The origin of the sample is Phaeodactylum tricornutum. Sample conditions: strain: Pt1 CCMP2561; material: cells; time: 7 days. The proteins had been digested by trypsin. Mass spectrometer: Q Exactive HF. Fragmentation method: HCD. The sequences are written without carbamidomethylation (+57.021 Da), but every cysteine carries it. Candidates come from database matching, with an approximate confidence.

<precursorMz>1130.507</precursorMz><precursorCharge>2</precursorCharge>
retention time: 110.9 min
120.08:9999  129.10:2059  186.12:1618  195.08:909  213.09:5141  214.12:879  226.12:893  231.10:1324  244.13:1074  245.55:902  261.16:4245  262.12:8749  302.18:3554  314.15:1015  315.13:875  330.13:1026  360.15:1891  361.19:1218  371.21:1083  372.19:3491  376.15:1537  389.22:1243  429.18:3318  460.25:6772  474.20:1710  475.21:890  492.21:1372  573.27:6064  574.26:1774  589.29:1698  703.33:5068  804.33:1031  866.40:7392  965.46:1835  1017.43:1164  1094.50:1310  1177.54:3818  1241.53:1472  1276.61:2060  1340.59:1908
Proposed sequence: ETFNVDDVVM[Oxidation]EVYNEAQNK
Match confidence: 99%
PTMs: oxidation on M10 | Molecular formula: C96H146N24O37S | Calculated monoisotopic mass: 2259.0001 Da | Bond coverage: 11 of 18 | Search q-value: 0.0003 | Order taken from the database: E1-T2, F3-N4, V5-V9, N18-K19
Fragment ions:
imm F: 120.08
y1-H2O: 129.10
int NV-CO: 186.12
b2-H2O: 213.09
int NV: 214.12
b2: 231.10
y2-NH3: 244.13
y2: 261.16
int FN: 262.12
int AQN: 314.15
int NEA: 315.13
int VDD: 330.13
b3-H2O: 360.15
int FNV: 361.19
y3-H2O: 371.21
y3-NH3: 372.19
int VM[Oxidation]E: 376.15
y3: 389.22
y4: 460.25
b4-H2O: 474.20
b4: 492.21
b5-H2O: 573.27
b5-NH3: 574.26
y5: 589.29
y6: 703.33
y7: 866.40
y8: 965.46
y9: 1094.50
y10-CH4SO: 1177.54
y10: 1241.53
y11-CH4SO: 1276.61